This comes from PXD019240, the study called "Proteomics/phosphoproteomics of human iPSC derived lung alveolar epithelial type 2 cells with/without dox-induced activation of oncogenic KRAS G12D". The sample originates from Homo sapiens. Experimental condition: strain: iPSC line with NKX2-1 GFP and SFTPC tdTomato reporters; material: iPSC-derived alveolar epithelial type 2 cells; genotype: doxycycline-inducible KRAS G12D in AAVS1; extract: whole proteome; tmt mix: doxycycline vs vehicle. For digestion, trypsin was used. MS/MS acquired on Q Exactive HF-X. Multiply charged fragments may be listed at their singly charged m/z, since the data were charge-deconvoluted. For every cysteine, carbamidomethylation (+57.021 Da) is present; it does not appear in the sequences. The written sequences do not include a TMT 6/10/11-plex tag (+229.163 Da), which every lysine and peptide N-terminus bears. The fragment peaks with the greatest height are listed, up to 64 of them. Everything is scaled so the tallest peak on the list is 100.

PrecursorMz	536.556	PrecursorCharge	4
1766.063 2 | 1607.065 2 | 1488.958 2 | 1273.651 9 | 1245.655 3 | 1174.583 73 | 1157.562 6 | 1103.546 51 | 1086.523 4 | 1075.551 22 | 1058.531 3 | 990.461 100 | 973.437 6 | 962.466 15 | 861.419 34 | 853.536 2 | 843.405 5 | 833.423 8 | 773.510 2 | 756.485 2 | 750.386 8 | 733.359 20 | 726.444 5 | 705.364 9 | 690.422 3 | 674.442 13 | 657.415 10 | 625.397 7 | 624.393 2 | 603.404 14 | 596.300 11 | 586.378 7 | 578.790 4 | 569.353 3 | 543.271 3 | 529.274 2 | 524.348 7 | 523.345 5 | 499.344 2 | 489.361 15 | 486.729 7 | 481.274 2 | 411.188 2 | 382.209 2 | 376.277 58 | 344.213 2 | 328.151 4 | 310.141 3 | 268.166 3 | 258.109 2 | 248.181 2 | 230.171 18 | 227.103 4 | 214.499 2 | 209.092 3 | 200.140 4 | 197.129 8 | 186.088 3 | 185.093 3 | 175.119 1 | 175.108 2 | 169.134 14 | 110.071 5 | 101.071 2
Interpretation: NHDHQEIAVPVANLK [high]
Modifications: only the fixed ones; Molecular formula: C89[13C]8H157N25[15N]2O27; Calculated monoisotopic mass: 2142.1951 Da; Matched intensity: 87%; Bond coverage: 14 of 14; Protein's organism: Homo sapiens; Observed mass: 2142.195 Da; Residues whose order the peaks leave open: none
Explained peaks: 990.46 -> b6, 1174.58 -> b8, 376.28 -> y1, 1103.55 -> b7, 861.42 -> b5, 1075.55 -> a7, 733.36 -> b4, 230.17 -> intact tag, 489.36 -> y2, 962.47 -> a6, 169.13 -> internal-VP-CO, 603.40 -> y3, 674.44 -> y4, 596.30 -> b3, 657.42 -> y4-NH3, 705.36 -> a4, 1273.65 -> b9, 197.13 -> internal-VP, 833.42 -> a5, 486.73 -> b6-H2O²⁺, 586.38 -> y3-NH3, 1157.56 -> b8-NH3, 973.44 -> b6-NH3, 110.07 -> immonium H, 843.41 -> b5-H2O, 1086.52 -> b7-NH3, 578.79 -> b8-H2O²⁺, 268.17 -> internal-AVP, 543.27 -> b7-H2O²⁺, 1245.66 -> a9, 186.09 -> internal-AN, 258.11 -> internal-QE, 481.27 -> b2, 853.54 -> y6-NH3, 344.21 -> b1, 756.49 -> y5-NH3, 101.07 -> immonium Q, 382.21 -> internal-PVAN, 773.51 -> y5